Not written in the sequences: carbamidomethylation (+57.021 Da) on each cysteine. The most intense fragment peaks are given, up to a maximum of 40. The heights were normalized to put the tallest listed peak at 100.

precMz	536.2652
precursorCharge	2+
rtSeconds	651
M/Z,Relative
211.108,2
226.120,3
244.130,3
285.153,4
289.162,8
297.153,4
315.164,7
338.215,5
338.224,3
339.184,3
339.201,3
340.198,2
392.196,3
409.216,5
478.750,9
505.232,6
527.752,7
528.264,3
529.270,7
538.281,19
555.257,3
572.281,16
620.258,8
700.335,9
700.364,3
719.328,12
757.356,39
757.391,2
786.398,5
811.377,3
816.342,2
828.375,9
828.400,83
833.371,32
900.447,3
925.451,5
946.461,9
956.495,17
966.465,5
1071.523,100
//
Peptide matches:
- DKAGQYAYR [0.99]
Modified residues: none
Chemical formula: C47H70N14O15
Cleavages seen: 6 of 8
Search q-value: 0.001
Neutral mass: 1070.516 Da
Cleavage: one end was not made by the enzyme
Order not shown by the fragments: A7-R9
Fragment assignments:
b2-H2O: 226.120
b2: 244.130
b3-H2O: 297.153
b3: 315.164
y3-NH3: 392.196
y3: 409.216
y8(2+): 478.750
p-NH3(2+): 527.752
y4-NH3: 555.257
y4: 572.281
y5: 700.335
y6: 757.356
y7-NH3: 811.377
y7: 828.400
y8: 956.495
p: 1071.523

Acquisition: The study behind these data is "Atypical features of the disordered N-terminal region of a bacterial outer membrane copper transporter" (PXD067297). The biological source of the sample is Caulobacter vibrioides NA1000. Sample conditions: strain: NA1000; medium: PYE. Digestion enzyme: trypsin. Instrument for these spectra: timsTOF Pro.